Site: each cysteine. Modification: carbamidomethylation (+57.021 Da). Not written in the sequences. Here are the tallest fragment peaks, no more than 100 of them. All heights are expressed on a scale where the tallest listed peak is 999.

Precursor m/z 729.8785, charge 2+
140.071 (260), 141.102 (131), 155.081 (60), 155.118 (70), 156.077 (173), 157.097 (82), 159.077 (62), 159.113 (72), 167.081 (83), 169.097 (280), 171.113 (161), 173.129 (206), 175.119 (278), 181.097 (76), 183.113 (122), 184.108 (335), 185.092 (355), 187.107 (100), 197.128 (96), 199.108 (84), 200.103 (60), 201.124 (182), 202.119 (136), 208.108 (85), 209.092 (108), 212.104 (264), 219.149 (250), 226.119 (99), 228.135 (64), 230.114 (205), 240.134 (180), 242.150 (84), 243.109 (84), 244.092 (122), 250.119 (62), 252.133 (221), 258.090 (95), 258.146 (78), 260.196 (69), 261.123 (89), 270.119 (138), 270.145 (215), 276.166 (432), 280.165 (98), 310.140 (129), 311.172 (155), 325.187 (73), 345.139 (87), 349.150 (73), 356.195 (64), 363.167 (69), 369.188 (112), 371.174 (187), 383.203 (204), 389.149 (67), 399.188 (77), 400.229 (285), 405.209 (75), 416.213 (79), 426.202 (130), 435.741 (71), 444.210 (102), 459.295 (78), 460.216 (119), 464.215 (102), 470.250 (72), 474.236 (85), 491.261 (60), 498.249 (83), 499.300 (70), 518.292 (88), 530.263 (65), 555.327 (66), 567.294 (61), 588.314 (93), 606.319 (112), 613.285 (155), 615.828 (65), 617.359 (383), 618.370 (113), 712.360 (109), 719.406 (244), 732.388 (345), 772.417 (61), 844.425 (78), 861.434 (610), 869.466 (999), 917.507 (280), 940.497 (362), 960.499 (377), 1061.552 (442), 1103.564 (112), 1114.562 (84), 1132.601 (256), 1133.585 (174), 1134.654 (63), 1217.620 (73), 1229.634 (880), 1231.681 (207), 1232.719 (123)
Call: QTPATVEDVIETR
Confidence: 99%
Chemical formula: C61H103N17O24; Monoisotopic mass: 1457.7362 Da; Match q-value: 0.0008; From protein: GTP-binding protein 1 (MMYC01_201060, A0A175WFT2); Location: 182-194; Taxon: Madurella mycetomatis; Residues whose order the peaks leave open: Q1-T2, P3-A4
Marked peaks:
1229.63 → y11
861.43 → y7
1061.55 → y9
276.17 → y2
617.36 → y5
960.50 → y8
732.39 → y6
175.12 → y1
212.10 → b2-H2O
252.13 → int. TPA-H2O
270.15 → int. TPA
230.11 → b2
613.29 → int. PATVED
202.12 → a2
310.14 → b3-NH3
606.32 → y11-H2O²⁺
518.29 → y4
1114.56 → y10-H2O
405.21 → y3

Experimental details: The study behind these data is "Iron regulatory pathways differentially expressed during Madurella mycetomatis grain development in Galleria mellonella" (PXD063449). The specimen is from Madurella mycetomatis. The sample: strain: MM55; material: mycelia; treatment: iron limitation; time: 7 days; medium: iron-deplete yeast nitrogen base with glucose and glutamine, pH 6.5; extract: SDS lysate, FASP tryptic digest. Protease: trypsin. Setup: Q Exactive, HCD.